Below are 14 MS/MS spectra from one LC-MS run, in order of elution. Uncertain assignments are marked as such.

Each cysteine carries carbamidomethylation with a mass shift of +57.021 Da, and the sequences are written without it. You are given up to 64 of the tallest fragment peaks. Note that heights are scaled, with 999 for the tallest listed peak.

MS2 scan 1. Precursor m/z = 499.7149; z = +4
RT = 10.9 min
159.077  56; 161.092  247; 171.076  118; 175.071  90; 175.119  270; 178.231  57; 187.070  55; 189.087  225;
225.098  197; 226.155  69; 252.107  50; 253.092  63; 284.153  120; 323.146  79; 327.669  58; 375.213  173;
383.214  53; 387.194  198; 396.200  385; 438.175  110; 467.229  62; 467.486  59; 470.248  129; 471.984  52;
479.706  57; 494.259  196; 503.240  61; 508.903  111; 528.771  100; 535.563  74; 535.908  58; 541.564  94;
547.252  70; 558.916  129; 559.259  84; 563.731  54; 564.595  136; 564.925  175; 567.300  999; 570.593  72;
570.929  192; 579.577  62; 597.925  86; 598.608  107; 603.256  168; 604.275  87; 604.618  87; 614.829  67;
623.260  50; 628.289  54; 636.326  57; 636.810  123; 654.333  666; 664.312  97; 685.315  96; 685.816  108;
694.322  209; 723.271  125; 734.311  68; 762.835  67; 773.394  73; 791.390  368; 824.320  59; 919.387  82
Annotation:
ion	m/z
y(1) +R	175.119
y(3) +AH	383.214
y(4) +S	470.248
y(5) +P	567.300
y(5)++	284.153
y(6) +S	654.333
y(6)++	327.669
y(7) +H	791.390
y(7)++	396.200
y(9)++ +PV	494.259
y(14)+++	541.564
y(15)+++ +N	579.577
y(16)+++ +A	603.256
b(2) +ST	189.087
y(6)-H2O	636.326
y(7)-H2O++	387.194
y(10)-H3PO4++	528.771
y(12)-H3PO4++	636.810
y(13)-H3PO4++	694.322
y(13)-H2O++	734.311
b(2)-H2O	171.076
b(8)-H2O	824.320
a(2)	161.092
int SA	159.077
int HS	225.098
int NH	252.107
int HD	253.092
int ANH	323.146
int ANHD	438.175
Proposed peptide: STANHDSES(ph)PVHSPSAHR (confidence 0.95)
Observed mass: 1994.830 Da

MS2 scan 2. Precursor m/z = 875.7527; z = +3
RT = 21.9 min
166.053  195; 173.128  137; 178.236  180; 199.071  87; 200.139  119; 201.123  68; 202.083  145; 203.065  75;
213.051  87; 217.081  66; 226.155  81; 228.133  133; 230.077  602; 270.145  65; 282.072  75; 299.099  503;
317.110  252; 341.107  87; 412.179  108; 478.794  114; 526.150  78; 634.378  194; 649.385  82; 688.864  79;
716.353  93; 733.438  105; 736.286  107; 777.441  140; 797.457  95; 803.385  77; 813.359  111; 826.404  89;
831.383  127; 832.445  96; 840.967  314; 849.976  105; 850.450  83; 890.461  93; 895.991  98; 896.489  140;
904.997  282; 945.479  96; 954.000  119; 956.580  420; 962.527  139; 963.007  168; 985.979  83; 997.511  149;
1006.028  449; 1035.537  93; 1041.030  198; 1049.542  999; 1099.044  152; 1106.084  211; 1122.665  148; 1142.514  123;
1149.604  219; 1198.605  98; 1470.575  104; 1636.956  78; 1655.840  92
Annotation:
ion	m/z
y(5)	634.378
y(8) +PPK	956.580
y(8)++	478.794
y(11)++ +RPS(ph)	688.864
y(21)++	1198.605
b(2) +ND	230.077
b(3) +S	317.110
y(2)-H2O	226.155
y(10)-H3PO4	1122.665
y(14)-H3PO4++	797.457
y(15)-H3PO4++	840.967
y(16)-H3PO4++	904.997
y(16)-NH3++	945.479
y(18)-H3PO4++	1006.028
y(19)-H3PO4++	1049.542
y(20)-H3PO4++	1106.084
y(21)-H3PO4++	1149.604
b(2)-NH3	213.051
b(3)-H2O	299.099
b(4)-H2O	412.179
a(2)	202.083
int SL-CO	173.128
int SE-H2O	199.071
int SL	201.123
int DS	203.065
int SE	217.081
Proposed peptide: NDSLSSDQSESVRPS(ph)PPKPHRPK (confidence 0.98)
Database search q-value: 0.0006 | Observed mass: 2624.236 Da

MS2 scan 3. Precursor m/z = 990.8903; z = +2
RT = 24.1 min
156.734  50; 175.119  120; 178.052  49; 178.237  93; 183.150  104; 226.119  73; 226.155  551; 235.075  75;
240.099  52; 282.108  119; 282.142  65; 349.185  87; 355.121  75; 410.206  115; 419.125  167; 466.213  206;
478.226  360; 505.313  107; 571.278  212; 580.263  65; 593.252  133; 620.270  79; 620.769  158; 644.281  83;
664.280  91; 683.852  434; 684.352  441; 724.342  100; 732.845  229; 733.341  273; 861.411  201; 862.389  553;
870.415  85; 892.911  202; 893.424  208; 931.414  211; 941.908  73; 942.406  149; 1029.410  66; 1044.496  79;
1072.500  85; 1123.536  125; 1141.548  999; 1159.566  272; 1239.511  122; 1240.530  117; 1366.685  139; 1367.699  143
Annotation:
ion	m/z
y(1) +R	175.119
y(3) +SS	349.185
y(4) +E	478.226
y(5) +D	593.252
y(6) +A	664.280
y(8) +PT	862.389
y(11) +PLS(ph)	1239.511
y(11)++	620.270
y(13)++ +PK	732.845
b(2) +SM(ox)	235.075
y(9)-H3PO4	931.414
y(9)-H3PO4++	466.213
y(10)-H3PO4	1044.496
y(11)-H3PO4	1141.548
y(11)-H3PO4++	571.278
y(13)-H3PO4	1366.685
y(13)-H3PO4++	683.852
b(4)-H3PO4	419.125
b(6)-H3PO4	644.281
precursor-H3PO4++	941.908
int PK	226.155
y(13)-H3PO4++ isotope	684.352
y(13)++ isotope	733.341
precursor-H3PO4++ isotope	942.406
y(13)-H3PO4 isotope	1367.699
Proposed peptide: SM(ox)S(ph)DPKPLS(ph)PTADESSR (confidence 0.85); or S(ph)M(ox)SDPKPLS(ph)PTADESSR (confidence 0.15)
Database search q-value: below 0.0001 | Observed mass: 1979.766 Da

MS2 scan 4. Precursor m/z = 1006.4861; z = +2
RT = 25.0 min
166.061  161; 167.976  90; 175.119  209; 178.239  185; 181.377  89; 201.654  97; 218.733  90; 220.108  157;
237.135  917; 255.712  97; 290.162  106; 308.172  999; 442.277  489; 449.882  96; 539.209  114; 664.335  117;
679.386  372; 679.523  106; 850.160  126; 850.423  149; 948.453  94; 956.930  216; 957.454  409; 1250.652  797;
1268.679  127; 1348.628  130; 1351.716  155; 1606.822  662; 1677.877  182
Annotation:
ion	m/z
y(1) +R	175.119
y(4) +PVA	442.277
y(13)	1348.628
b(2) +VH	237.135
b(3) +A	308.172
b(7)	664.335
y(7)-H3PO4	679.386
y(13)-H3PO4	1250.652
y(17)-H3PO4	1606.822
b(3)-H2O	290.162
Proposed peptide: VHAPSATPSTSAQPAS(ph)PVAR (confidence 0.90)
Observed mass: 2010.958 Da

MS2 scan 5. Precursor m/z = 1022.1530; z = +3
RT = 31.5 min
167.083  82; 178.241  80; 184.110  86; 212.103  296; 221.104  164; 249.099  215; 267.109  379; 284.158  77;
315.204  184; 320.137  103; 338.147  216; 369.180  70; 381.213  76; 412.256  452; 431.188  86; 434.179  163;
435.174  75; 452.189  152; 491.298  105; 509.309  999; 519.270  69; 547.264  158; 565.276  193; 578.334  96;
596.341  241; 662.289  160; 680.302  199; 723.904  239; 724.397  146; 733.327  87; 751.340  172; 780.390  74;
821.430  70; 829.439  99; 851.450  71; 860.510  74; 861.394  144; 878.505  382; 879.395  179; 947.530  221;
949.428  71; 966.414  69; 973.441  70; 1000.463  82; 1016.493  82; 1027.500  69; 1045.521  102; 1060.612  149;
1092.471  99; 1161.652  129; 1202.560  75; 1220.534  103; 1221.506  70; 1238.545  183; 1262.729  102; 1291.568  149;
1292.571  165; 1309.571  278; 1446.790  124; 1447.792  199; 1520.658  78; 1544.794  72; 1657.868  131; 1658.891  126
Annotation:
ion	m/z
y(3) +PAK	315.204
y(4) +P	412.256
y(5) +P	509.309
y(6) +S	596.341
y(9) +PGK	878.505
y(10) +S(ph)	1045.521
y(15)	1544.794
b(2) +EH	267.109
b(3) +A	338.147
b(4) +N	452.189
b(5) +I	565.276
b(6) +D	680.302
b(7) +A	751.340
b(8) +Q	879.395
b(12)	1238.545
b(13) +A	1309.571
b(15) +PN	1520.658
y(6)-H2O	578.334
y(9)-H2O	860.510
y(10)-H3PO4	947.530
y(10)-H2O	1027.500
y(11)-H3PO4	1060.612
y(12)-H3PO4	1161.652
y(13)-H3PO4	1262.729
y(15)-H3PO4	1446.790
y(15)-H3PO4++	723.904
b(2)-H2O	249.099
b(3)-H2O	320.137
b(4)-H2O	434.179
b(5)-H2O	547.264
b(6)-H2O	662.289
b(7)-H2O	733.327
b(8)-H2O	861.394
b(11)-H2O	1092.471
b(12)-H2O	1220.534
b(12)-NH3	1221.506
b(13)-H2O	1291.568
int PN-CO	184.110
int PN	212.103
b(13)-H2O isotope	1292.571
y(15)-H3PO4 isotope	1447.792
Proposed peptide: EHANIDAQSGSQAPNPSTTIS(ph)PGKSPPPAK (confidence 0.99)
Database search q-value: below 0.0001 | Observed mass: 3063.437 Da

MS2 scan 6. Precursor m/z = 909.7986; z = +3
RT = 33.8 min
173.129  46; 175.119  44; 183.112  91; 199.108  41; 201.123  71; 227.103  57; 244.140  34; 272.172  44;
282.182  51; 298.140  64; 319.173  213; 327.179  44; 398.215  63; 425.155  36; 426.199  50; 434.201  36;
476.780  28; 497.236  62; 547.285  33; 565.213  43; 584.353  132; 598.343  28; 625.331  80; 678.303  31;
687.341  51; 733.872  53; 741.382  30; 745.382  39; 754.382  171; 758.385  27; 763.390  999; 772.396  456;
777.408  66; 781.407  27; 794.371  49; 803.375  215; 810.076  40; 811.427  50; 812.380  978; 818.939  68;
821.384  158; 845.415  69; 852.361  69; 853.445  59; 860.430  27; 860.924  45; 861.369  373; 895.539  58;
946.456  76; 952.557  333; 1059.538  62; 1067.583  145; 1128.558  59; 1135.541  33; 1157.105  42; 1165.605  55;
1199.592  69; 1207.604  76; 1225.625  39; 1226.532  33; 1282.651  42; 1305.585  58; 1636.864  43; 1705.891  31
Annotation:
ion	m/z
y(1) +R	175.119
y(2) +P	272.172
y(5) +PSK	584.353
y(8) +PTL	895.539
y(9) +G	952.557
y(9)++	476.780
y(10) +D	1067.583
y(11)++ +K	598.343
y(16)	1636.864
y(16)++	818.939
b(2) +VT	201.123
y(17)-H3PO4	1705.891
y(17)-H3PO4++	853.445
y(23)-H3PO4++	1165.605
b(2)-H2O	183.112
b(3)-H2O	282.182
a(2)	173.129
Proposed peptide: VTVPEAQAKS(ph)PTAGDKDGPTLPSKPR (confidence 0.90)
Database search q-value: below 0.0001 | Observed mass: 2726.374 Da

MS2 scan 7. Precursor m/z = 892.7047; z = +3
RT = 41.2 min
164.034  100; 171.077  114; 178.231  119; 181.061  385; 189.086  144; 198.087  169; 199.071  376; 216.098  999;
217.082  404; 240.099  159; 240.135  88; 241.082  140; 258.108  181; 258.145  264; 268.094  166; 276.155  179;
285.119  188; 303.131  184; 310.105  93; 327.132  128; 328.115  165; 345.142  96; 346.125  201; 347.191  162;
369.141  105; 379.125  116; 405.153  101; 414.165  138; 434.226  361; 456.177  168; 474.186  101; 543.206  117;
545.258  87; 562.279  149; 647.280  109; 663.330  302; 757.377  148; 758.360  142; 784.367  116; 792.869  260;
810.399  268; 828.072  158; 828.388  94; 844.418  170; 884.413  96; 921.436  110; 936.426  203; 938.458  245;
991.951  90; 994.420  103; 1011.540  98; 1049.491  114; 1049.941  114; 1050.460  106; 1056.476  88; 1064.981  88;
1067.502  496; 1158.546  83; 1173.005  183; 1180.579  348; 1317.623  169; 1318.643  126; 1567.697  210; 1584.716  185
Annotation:
ion	m/z
y(2) +EK	276.155
y(3) +A	347.191
y(4) +S	434.226
y(5) +Q	562.279
y(6) +T	663.330
y(7) +F	810.399
y(8) +Q	938.458
y(9) +E	1067.502
y(10) +L	1180.579
y(11) +H	1317.623
y(17)++	994.420
b(2) +SQ	216.098
b(3) +S	303.131
y(2)-H2O	258.145
y(5)-NH3	545.258
y(8)-NH3	921.436
y(9)-H2O	1049.491
y(9)-NH3	1050.460
y(13)-H3PO4++	758.360
y(18)-NH3++	1049.941
b(2)-H2O	198.087
b(2)-NH3	199.071
b(3)-H2O	285.119
b(4)-H2O	414.165
b(5)-H2O	543.206
int SE-CO	189.086
int SE	217.082
int EQ-H2O	240.099
int EQ	258.108
int QSE-H2O	327.132
int SEE-H2O	328.115
int QSE	345.142
int SEE	346.125
int QSEE	474.186
Proposed peptide: SQSEEQSEASS(ph)EHLEQFTQSAEK (confidence 0.75); or SQSEEQSEAS(ph)SEHLEQFTQSAEK (confidence 0.15); or SQSEEQS(ph)EASSEHLEQFTQSAEK (confidence 0.10)
Observed mass: 2675.092 Da

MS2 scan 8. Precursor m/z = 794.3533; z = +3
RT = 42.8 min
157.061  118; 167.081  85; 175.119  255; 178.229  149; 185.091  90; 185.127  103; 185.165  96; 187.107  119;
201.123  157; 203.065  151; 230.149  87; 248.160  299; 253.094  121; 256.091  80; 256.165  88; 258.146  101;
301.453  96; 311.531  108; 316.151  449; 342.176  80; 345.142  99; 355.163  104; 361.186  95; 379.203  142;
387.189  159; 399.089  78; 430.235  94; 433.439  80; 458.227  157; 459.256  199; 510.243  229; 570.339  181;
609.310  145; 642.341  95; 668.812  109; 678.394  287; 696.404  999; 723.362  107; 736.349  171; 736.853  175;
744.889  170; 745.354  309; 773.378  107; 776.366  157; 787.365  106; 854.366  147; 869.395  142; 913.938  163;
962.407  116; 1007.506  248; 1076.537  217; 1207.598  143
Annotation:
ion	m/z
y(2) +TK	248.160
y(3) +M	379.203
y(4) +M	510.243
y(5) +V	609.310
y(17)++	962.407
b(2) +SD	203.065
b(3) +I	316.151
b(4) +A	387.189
b(5) +A	458.227
y(2)-H2O	230.149
y(3)-H2O	361.186
y(9)-H3PO4	1007.506
y(11)-H3PO4	1207.598
y(15)-NH3++	854.366
int IAA	256.165
int AAAQ	342.176
Proposed peptide: SDIAAAQQSGM(ox)SLSNS(ph)KVMMTK (confidence 0.50); or SDIAAAQQSGM(ox)SLS(ph)NSKVMMTK (confidence 0.35)
Observed mass: 2380.038 Da

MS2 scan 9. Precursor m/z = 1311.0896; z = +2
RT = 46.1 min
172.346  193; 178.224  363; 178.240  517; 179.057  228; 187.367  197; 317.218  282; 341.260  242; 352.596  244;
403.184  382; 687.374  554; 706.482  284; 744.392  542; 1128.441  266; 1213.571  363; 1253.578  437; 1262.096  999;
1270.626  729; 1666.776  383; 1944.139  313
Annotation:
ion	m/z
y(3) +LGK	317.218
y(7)	687.374
y(8) +G	744.392
y(14)	1270.626
y(18)	1666.776
b(13)-H3PO4	1253.578
precursor-H3PO4++	1262.096
int SSID	403.184
Proposed peptide: S(ph)QSASSIDVSTHAPSEAAAGPGSELGK (confidence 0.45); or SQS(ph)ASSIDVSTHAPSEAAAGPGSELGK (confidence 0.05)
Observed mass: 2620.165 Da

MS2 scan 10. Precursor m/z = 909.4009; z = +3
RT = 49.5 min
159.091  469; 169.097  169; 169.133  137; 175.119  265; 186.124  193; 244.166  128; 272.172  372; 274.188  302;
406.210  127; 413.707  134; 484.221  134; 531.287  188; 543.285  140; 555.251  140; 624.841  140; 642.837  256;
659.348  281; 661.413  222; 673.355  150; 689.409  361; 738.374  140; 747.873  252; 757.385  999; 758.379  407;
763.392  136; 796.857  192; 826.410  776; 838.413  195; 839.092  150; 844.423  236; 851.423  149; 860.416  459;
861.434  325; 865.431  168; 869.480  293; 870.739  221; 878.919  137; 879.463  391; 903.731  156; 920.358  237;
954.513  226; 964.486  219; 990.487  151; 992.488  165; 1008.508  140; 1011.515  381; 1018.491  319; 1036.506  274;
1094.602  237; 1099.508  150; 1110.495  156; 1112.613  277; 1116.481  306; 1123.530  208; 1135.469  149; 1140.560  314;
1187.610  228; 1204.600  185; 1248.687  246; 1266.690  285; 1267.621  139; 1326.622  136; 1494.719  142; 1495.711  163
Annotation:
ion	m/z
y(1) +R	175.119
y(2) +V	274.188
y(4) +QE	531.287
y(6) +PE	757.385
y(9)++ +GKS(ph)	555.251
y(13)++	796.857
y(7)-H3PO4	826.410
y(7)-H3PO4++	413.707
y(9)-H3PO4	1011.515
y(10)-H3PO4	1140.560
y(13)-H3PO4	1494.719
y(13)-H3PO4++	747.873
b(8)-H2O	920.358
b(10)-H3PO4	1036.506
b(10)-H2O	1116.481
b(12)-H3PO4	1204.600
precursor-NH3+++	903.731
int PAWE	484.221
immonium W	159.091
y(13)-H3PO4 isotope	1495.711
Proposed peptide: ETS(ph)PTRGEPVPAWEGKS(ph)PEQEVR (confidence 0.60); or ET(ph)SPTRGEPVPAWEGKS(ph)PEQEVR (confidence 0.15); or ETSPT(ph)RGEPVPAWEGKS(ph)PEQEVR (confidence 0.10)
Observed mass: 2725.181 Da

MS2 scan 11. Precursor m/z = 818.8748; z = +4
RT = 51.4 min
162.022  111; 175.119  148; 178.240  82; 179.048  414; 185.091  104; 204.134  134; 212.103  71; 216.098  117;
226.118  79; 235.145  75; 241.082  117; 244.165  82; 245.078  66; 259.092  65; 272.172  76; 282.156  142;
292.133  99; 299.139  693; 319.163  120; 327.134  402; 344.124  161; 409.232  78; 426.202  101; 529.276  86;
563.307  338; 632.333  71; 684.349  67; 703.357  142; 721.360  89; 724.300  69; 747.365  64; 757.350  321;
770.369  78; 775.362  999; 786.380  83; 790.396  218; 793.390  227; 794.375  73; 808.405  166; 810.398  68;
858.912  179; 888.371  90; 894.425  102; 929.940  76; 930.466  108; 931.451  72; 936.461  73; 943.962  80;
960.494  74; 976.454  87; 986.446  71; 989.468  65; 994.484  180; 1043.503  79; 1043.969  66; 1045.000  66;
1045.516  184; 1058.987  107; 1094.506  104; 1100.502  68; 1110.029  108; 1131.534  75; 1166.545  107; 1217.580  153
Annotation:
ion	m/z
y(1) +R	175.119
y(3) +PH	409.232
y(5) +PG	563.307
y(5)++	282.156
y(8) +SAS(ph)	888.371
y(15)++	757.350
b(2) +YY	327.134
b(3) +V	426.202
y(7)-H3PO4	703.357
y(8)-H3PO4	790.396
y(10)-H3PO4	960.494
y(11)-H3PO4++	529.276
y(18)-H3PO4++	943.962
y(19)-H3PO4++	994.484
a(2)	299.139
precursor-H3PO4++++	794.375
Proposed peptide: YYVNTTTNETTWERPSSSPGISAS(ph)PGPHR (confidence 0.98)
Observed mass: 3271.470 Da

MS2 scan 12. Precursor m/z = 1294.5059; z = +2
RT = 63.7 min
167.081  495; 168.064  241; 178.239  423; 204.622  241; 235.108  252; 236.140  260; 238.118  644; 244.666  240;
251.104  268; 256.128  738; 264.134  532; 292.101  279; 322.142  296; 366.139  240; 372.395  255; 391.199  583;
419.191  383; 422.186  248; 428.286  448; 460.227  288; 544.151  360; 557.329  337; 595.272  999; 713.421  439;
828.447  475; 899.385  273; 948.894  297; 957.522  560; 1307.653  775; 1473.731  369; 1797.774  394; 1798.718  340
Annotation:
ion	m/z
y(6)	595.272
b(4)	428.286
b(5) +E	557.329
b(7) +GV	713.421
b(8) +D	828.447
y(3)-H2O	322.142
int PSA-H2O	238.118
int PSA	256.128
int PSAY	419.191
Proposed peptide: KSVIEGVDEDS(ph)DLS(ph)DDEPSAYSA (confidence 0.60)
Observed mass: 2586.997 Da

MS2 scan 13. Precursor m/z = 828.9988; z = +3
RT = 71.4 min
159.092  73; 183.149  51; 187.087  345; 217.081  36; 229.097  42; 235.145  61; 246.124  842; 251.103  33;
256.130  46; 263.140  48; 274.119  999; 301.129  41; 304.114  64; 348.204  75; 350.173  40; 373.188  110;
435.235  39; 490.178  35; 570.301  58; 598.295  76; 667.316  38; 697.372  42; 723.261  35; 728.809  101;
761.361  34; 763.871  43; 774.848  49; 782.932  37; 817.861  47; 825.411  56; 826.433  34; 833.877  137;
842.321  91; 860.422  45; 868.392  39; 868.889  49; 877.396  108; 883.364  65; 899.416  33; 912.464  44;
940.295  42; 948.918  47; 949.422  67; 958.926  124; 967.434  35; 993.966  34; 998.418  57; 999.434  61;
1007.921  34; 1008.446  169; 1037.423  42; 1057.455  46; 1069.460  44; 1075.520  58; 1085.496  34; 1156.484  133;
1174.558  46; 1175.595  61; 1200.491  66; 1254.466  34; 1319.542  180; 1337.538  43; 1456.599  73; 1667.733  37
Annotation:
ion	m/z
b(2) +SW	274.119
b(3) +V	373.188
y(2)-H2O	217.081
y(3)-H2O	304.114
y(5)-H2O	490.178
y(9)-H2O	940.295
y(12)-H2O	1254.466
y(13)-H3PO4	1337.538
y(16)-NH3++	883.364
y(18)-H3PO4++	1007.921
y(19)-H3PO4++	1057.455
b(13)-H3PO4++	763.871
a(2)	246.124
int VY-CO	235.145
int YS	251.103
int VY	263.140
int HY	301.129
int PLH	348.204
int PLHYS	598.295
immonium W	159.092
Proposed peptide: SWVYS(ph)PLHYSARPAS(ph)DGESDT (confidence 0.10); or SWVYS(ph)PLHYSARPASDGES(ph)DT (confidence 0.10); or SWVYSPLHYS(ph)ARPAS(ph)DGESDT (confidence 0.05); or SWVYS(ph)PLHYSARPASDGESDT(ph) (confidence 0.05)
Observed mass: 2483.975 Da

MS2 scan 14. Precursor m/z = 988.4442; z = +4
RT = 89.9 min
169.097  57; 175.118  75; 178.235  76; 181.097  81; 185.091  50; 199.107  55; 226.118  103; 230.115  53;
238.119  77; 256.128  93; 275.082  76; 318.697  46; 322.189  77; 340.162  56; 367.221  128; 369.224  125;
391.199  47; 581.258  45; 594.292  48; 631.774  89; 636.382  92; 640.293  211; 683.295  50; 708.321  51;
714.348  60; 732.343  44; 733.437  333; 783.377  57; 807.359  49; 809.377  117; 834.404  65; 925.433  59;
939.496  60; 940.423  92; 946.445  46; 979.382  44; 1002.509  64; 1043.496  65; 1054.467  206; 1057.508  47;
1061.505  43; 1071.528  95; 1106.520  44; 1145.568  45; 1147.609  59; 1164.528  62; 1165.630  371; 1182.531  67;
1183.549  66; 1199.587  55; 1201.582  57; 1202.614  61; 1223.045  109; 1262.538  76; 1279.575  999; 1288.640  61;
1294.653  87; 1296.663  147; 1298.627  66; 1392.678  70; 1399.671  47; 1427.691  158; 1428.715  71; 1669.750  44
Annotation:
ion	m/z
y(1) +R	175.118
y(2) +F	322.189
y(3)++ +E	226.118
y(5) +QE	708.321
y(6) +T	809.377
y(7) +M	940.423
y(8) +N	1054.467
y(9) +Q	1182.531
y(10) +P	1279.575
y(10)++	640.293
y(11) +L	1392.678
y(13) +NY	1669.750
b(2) +NC	275.082
y(9)-H2O	1164.528
y(10)-NH3	1262.538
y(10)-NH3++	631.774
int TGA	230.115
int PQN	340.162
int NYL	391.199
Proposed peptide: NCPS(ph)PMQTGAATDDSKTNLIVNYLPQNMTQEEFR (confidence 0.60); or NCPSPMQTGAATDDS(ph)KTNLIVNYLPQNMTQEEFR (confidence 0.10); or NCPSPMQT(ph)GAATDDSKTNLIVNYLPQNMTQEEFR (confidence 0.05); or NCPSPMQTGAAT(ph)DDSKTNLIVNYLPQNMTQEEFR (confidence 0.05)
Observed mass: 3949.748 Da

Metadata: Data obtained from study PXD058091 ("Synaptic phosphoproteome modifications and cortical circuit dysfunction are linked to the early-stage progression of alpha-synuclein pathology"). The sample originates from Mus musculus. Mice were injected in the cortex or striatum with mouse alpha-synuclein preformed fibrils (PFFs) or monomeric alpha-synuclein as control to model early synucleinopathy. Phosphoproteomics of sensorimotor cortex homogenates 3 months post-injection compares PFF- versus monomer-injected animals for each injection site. Proteins were subjected to digestion with trypsin. Instrument used: Orbitrap Fusion Lumos. Fragmentation used: HCD.